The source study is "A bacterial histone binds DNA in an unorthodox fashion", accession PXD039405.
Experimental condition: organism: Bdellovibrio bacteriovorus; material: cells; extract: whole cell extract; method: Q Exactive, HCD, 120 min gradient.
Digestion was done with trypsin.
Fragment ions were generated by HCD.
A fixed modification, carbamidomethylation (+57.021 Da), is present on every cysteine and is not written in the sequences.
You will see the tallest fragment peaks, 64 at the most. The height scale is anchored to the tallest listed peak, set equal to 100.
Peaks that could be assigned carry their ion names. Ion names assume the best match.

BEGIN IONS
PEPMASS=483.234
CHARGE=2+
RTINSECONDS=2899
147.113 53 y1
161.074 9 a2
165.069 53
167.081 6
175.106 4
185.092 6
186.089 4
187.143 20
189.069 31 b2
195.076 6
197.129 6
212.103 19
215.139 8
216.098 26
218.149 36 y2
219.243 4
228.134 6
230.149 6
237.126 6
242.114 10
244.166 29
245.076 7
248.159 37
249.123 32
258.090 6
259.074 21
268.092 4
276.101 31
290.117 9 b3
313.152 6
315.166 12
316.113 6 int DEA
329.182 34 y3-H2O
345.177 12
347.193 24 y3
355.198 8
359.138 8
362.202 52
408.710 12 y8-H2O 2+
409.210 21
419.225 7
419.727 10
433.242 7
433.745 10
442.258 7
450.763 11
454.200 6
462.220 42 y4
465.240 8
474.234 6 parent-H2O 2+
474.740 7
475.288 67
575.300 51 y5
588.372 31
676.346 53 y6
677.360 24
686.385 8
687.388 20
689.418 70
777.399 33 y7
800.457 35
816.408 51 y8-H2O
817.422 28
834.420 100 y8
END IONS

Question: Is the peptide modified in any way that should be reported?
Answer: No reportable modification.

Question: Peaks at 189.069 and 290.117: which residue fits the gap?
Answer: The difference is 101.048, which corresponds to threonine (T), residue mass 101.048.

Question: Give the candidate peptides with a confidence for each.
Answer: {"MGTTLDEAK": 0.99}